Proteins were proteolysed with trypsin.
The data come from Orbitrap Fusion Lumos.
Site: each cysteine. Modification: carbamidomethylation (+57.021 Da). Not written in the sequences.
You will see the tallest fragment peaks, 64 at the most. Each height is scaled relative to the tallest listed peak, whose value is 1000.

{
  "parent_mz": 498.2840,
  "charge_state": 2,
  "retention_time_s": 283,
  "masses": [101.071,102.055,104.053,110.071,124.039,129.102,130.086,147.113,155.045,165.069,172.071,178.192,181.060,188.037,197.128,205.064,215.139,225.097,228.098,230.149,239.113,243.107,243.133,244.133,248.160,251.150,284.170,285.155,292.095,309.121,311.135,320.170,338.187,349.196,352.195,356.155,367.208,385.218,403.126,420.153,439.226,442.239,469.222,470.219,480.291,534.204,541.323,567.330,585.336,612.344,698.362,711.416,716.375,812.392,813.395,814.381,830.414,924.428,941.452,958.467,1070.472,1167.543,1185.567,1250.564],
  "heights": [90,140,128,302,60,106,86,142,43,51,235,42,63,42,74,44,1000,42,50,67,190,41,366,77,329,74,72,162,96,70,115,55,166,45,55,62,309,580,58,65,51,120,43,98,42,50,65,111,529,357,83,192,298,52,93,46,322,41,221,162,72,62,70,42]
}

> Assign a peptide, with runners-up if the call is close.
GNLVAVGTHK 99%

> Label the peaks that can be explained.
110.071 = Imm-H | 129.102 = y1-H2O | 130.086 = y1-NH3 | 147.113 = y1 | 155.045 = b2-NH3 | 172.071 = b2 | 284.170 = y2 | 285.155 = b3 | 367.208 = y3-H2O | 385.218 = y3 | 442.239 = y4 | 612.344 = y6 | 711.416 = y7

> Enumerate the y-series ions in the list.
y1, y2, y3, y4, y6 and y7.

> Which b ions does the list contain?
b2 and b3.